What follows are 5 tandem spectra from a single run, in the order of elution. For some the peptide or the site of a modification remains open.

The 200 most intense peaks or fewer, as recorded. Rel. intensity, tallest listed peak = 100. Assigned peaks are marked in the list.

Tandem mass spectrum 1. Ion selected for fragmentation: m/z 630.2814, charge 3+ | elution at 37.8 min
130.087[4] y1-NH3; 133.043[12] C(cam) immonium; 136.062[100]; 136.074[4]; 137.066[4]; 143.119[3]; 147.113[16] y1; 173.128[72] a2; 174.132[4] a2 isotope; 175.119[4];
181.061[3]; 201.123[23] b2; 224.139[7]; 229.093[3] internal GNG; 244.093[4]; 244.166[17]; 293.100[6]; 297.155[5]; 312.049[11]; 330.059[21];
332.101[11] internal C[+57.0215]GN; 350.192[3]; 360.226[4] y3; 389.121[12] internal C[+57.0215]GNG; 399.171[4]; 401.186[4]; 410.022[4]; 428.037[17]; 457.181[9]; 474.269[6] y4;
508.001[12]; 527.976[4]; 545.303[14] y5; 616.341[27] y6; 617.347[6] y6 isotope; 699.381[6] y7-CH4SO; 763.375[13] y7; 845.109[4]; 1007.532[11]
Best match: TVC[+57.0215]GNGIGS[+79.9663]SLM[+15.9949]AANNVK [weak, 50%]; else TVC[+57.0215]GNGIGSS[+79.9663]LM[+15.9949]AANNVK [weak, 40%]
The fragments leave the site open.

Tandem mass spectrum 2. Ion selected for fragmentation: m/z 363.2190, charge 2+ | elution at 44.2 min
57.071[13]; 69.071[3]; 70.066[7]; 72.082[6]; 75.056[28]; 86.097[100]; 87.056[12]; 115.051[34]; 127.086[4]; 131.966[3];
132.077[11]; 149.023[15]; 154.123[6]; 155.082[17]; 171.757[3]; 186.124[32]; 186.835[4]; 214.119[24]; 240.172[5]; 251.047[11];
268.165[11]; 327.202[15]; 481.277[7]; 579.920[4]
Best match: unidentified

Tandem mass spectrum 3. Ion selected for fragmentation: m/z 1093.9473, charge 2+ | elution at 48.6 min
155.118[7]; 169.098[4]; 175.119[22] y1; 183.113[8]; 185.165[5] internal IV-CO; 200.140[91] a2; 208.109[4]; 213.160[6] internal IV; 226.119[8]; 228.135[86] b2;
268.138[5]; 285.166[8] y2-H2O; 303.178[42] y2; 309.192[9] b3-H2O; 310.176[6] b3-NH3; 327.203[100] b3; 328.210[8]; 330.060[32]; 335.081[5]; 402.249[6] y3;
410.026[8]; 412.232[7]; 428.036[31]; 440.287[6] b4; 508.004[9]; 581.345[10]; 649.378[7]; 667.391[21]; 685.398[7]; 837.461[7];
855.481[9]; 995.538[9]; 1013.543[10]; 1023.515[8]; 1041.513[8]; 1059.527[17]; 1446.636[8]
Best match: NIVLC[+57.0215]C[+57.0215]AAGM[+15.9949]S[+79.9663]TS[+79.9663]MLVQR [weak, 40%]; else NIVLC[+57.0215]C[+57.0215]AAGM[+15.9949]ST[+79.9663]S[+79.9663]MLVQR [very weak, 20%]; else NIVLC[+57.0215]C[+57.0215]AAGM[+15.9949]S[+79.9663]T[+79.9663]SMLVQR [very weak, 15%]; else NIVLC[+57.0215]C[+57.0215]AAGMS[+79.9663]T[+79.9663]SM[+15.9949]LVQR [very weak, 10%]
The fragments leave the site open.

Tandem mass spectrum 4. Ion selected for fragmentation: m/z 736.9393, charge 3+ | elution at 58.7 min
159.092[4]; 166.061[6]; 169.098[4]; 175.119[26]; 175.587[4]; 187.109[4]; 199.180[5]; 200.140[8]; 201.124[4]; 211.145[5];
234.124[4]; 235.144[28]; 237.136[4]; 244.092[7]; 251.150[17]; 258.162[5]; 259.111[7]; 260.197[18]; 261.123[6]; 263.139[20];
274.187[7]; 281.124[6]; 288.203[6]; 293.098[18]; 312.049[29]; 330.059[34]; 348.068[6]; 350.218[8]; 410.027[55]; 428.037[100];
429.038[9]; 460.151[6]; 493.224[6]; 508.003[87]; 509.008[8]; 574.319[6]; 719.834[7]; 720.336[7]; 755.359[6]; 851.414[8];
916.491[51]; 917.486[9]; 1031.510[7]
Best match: no peptide assigned

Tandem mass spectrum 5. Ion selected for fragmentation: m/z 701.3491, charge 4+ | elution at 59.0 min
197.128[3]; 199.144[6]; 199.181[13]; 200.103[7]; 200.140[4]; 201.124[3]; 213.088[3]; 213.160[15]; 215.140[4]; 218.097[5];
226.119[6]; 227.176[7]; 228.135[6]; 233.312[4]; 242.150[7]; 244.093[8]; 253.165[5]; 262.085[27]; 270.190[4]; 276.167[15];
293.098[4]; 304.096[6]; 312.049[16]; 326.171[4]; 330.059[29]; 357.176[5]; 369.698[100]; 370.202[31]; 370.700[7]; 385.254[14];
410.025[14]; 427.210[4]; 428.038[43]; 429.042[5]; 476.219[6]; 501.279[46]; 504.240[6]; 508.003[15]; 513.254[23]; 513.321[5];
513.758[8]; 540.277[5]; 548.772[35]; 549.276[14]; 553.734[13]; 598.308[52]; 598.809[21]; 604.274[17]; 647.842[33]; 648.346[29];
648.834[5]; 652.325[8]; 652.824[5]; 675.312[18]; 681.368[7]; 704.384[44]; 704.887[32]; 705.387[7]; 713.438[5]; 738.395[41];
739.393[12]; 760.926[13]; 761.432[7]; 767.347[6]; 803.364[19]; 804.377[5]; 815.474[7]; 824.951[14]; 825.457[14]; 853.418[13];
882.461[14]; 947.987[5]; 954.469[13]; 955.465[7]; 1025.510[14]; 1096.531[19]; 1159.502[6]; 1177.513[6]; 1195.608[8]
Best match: no reliable match

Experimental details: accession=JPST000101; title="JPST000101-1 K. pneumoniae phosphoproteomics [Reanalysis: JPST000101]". Derived from Klebsiella pneumoniae. Sample conditions: extract: phosphopeptide enrichment. The protease used was trypsin. The data come from TripleTOF 5600.